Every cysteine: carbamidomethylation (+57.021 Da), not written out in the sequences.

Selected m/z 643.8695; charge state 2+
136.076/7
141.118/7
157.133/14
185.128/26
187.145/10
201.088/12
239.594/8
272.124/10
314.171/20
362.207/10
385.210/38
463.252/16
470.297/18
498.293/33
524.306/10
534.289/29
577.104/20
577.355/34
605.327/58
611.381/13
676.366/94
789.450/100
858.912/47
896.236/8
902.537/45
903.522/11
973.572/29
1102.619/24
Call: LAEALLAAATNTK
Assignment confidence: 99%
Also possible: none
Mods: none
Matched intensity: 78%
From protein: Recombination protein RecR (recR, A0A0D8FTF8)
Organism: Ferrimicrobium acidiphilum
Order taken from the database: L1-A2, N11-K13
Fragment assignments: 362.207 [y_3] | 463.252 [y_4] | 534.289 [y_5] | 605.327 [y_6] | 676.366 [y_7] | 789.450 [y_8] | 902.537 [y_9] | 973.572 [y_10] | 1102.619 [y_11] | 185.128 [b_2] | 314.171 [b_3] | 385.210 [b_4] | 498.293 [b_5] | 611.381 [b_6] | 157.133 [a_2] | 470.297 [a_5] | 201.088 [AE internal] | 272.124 [AEA internal]

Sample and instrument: Sample source (organism): Ferrimicrobium acidiphilum DSM 19497. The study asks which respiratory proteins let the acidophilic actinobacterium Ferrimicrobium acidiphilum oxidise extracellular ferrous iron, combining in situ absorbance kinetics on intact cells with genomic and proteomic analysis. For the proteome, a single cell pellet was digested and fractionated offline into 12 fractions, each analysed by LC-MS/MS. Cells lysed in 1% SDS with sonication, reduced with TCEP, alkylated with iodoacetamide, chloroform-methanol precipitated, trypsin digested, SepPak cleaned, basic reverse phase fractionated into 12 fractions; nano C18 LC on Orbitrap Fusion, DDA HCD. Proteolytic enzyme: trypsin. The peptide ions were fragmented by HCD; the mass spectrometer was Orbitrap Fusion.